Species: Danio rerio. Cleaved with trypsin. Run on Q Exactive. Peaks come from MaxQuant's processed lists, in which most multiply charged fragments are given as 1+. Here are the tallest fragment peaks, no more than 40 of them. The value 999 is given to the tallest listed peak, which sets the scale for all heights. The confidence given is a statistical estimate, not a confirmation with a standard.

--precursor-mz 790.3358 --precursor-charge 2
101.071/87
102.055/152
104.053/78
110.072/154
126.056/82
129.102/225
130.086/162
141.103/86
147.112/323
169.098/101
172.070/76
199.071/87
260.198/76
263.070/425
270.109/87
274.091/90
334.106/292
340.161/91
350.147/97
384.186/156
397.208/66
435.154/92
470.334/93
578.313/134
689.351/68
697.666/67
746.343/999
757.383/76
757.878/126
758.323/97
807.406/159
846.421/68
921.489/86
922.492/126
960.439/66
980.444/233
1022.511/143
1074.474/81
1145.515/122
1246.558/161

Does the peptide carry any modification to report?
Yes, the following: oxidation on M1.

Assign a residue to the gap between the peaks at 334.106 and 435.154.
The difference is 101.048, which corresponds to threonine (T), residue mass 101.048.

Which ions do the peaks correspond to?
746.34	y6
263.07	b2
147.11	y1
334.11	b3
129.10	y1-H2O
130.09	y1-NH3
1246.56	y11
110.07	H immonium
1145.52	y10
350.15	int PHD
435.15	b4
199.07	b2-CH4SO
270.11	b3-CH4SO
1074.47	y9
104.05	M immonium
397.21	y3
960.44	y8

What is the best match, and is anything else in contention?
M(ox)DATANDVPHDSYK
Probability: 99%

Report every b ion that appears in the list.
b2, b3 and b4.

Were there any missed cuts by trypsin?
Missed sites: 0.

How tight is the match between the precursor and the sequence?
The m/z calculates to 790.3383, so the error is -3.2 ppm.